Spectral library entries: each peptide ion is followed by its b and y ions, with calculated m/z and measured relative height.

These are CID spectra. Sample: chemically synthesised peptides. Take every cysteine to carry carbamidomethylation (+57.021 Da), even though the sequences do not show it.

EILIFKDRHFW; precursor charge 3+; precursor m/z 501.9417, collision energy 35
205.097	8	y1
243.134	2	b2
323.166	14	y4^2
352.166	14	y2
380.680	2	y5^2
444.727	9	y6^2
518.262	100	y7^2
574.804	32	y8^2
576.830	3	b9^2
616.370	1	b5
631.346	33	y9^2
645.326	2	y4
650.364	56	b10^2
760.353	1	y5

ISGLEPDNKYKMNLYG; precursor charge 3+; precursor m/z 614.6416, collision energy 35
201.123	4	b2
239.103	4	y2
258.145	1	b3
352.187	1	y3
371.229	2	b4
500.271	6	b5
559.280	2	b10^2
565.787	12	y9^2
597.324	4	b6
671.827	17	y11^2
712.351	3	b7
736.348	14	y12^2
745.869	2	b13^2
792.890	6	y13^2
802.411	86	b14^2
821.401	100	y14^2
864.917	61	y15^2
883.943	8	b15^2
888.428	1	y7

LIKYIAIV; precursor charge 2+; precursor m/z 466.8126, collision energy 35
227.175	26	b2
231.170	15	y2
302.207	9	y3
351.731	6	b6^2
353.729	2	y6^2
355.270	5	b3
408.273	89	b7^2
410.271	3	y7^2
415.292	2	y4
518.334	2	b4
578.355	6	y5
631.418	24	b5
702.455	66	b6
706.450	89	y6
815.539	100	b7
819.534	3	y7

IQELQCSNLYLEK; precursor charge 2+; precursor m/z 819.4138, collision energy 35
242.150	9	b2
276.155	6	y2
371.193	32	b3
389.239	24	y3
390.219	2	y6^2
484.277	17	b4
513.750	2	y8^2
552.303	40	y4
577.779	6	y9^2
612.335	14	b5
634.321	1	y10^2
665.387	14	y5
698.842	10	y11^2
762.872	15	y12^2
772.366	15	b6
779.430	21	y6
859.398	4	b7
866.462	47	y7
973.441	9	b8
1026.492	100	y8
1086.525	23	b9
1154.551	76	y9
1249.588	24	b10
1267.635	50	y10
1362.672	15	b11
1396.678	89	y11
1491.715	14	b12

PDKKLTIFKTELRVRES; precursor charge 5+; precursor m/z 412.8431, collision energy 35
213.087	46	b2
235.092	14	y2
291.684	11	b5^2
323.685	3	y5^2
330.517	22	y8^3
341.182	5	b3
342.208	8	b6^2
357.890	8	b9^3
373.216	5	y9^3
380.227	76	y6^2
398.750	38	b7^2
422.238	19	y10^3
434.587	8	b11^3
444.749	51	y7^2
459.933	19	y11^3
469.277	11	b4
472.284	24	b8^2
490.262	8	y4
493.616	54	y12^3
495.272	100	y8^2
531.310	35	y13^3
536.332	51	b9^2
559.320	19	y9^2
574.009	19	y14^3
582.361	3	b5
632.854	19	y10^2
689.396	5	y11^2
739.920	3	y12^2
796.493	3	b7
943.561	5	b8

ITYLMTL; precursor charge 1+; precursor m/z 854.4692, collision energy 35
364.190	4	y3
378.202	29	b3
477.274	6	y4
491.286	70	b4
622.327	100	b5
640.337	19	y5
723.375	64	b6
741.385	4	y6

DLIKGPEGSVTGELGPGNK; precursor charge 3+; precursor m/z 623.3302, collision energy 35
229.118	4	b2
261.156	2	y2
342.202	5	b3
357.693	1	y7^2
386.203	2	y8^2
415.230	33	y4
436.727	32	y9^2
449.237	2	b9^2
470.297	2	b4
472.251	70	y5
486.261	3	y10^2
498.772	17	b10^2
527.319	3	b5
529.777	2	y11^2
549.295	42	b11^2
558.288	2	y12^2
577.806	4	b12^2
585.336	20	y6
642.328	23	b13^2
671.336	1	y14^2
698.870	100	b14^2
699.847	3	y15^2
714.378	10	y7
727.380	52	b15^2
753.414	4	b7
763.894	3	y16^2
771.400	36	y8
804.417	7	b17^2
810.436	2	b8
820.436	13	y17^2
861.439	26	b18^2
872.447	40	y9
897.468	6	b9
971.516	1	y10
996.536	15	b10
1097.584	2	b11
1283.648	2	b13

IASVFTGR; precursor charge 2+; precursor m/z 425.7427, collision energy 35
175.119	2	y1
185.128	34	b2
232.140	5	y2
272.160	8	b3
333.188	15	y3
369.201	2	y7^2
371.229	11	b4
480.257	59	y4
518.297	5	b5
579.325	11	y5
619.345	2	b6
666.357	100	y6
737.394	9	y7

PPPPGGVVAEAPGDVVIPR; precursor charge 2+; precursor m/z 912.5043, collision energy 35
583.393	17	y5
602.330	1	b7
701.398	2	b8
766.925	3	y16^2
815.452	100	y17^2
852.494	6	y8
863.978	30	y18^2
901.478	2	b10
923.531	6	y9
972.515	2	b11
1052.573	3	y10
1123.611	5	y11
1222.679	3	y12
1241.616	6	b14
1532.843	2	y16
1629.896	5	y17

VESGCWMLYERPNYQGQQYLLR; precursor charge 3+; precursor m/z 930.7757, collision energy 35
533.202	1	b5
564.350	1	y4
690.357	11	y11^2
692.409	2	y5
706.310	4	b11^2
719.282	2	b6
754.837	1	b12^2
768.408	26	y12^2
820.468	2	y6
832.929	29	y13^2
850.322	5	b7
877.489	7	y7
893.390	4	b14^2
914.460	53	y14^2
957.419	2	b15^2
963.406	5	b8
971.003	43	y15^2
1005.548	3	y8
1036.523	35	y16^2
1126.470	3	b9
1129.562	33	y17^2
1168.611	1	y9
1195.520	2	b19^2
1209.578	9	y18^2
1238.089	15	y19^2
1255.512	2	b10
1282.654	100	y10
1308.604	2	b21^2
1379.707	4	y11
1411.613	2	b11

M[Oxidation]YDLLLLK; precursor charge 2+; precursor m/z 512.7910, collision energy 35
147.113	8	y1
243.686	5	y4^2
260.197	30	y2
300.228	2	y5^2
311.106	24	b2
357.742	5	y6^2
373.281	35	y3
426.133	30	b3
486.365	22	y4
539.217	9	b4
599.449	20	y5
652.301	17	b5
714.476	100	y6
765.385	36	b6
877.539	21	y7
878.469	64	b7

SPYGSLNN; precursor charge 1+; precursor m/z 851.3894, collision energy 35
247.104	6	y2
348.155	17	b3
360.188	17	y3
405.177	15	b4
447.220	6	y4
492.209	38	b5
504.241	37	y5
605.293	100	b6
667.305	69	y6
719.336	100	b7
764.357	20	y7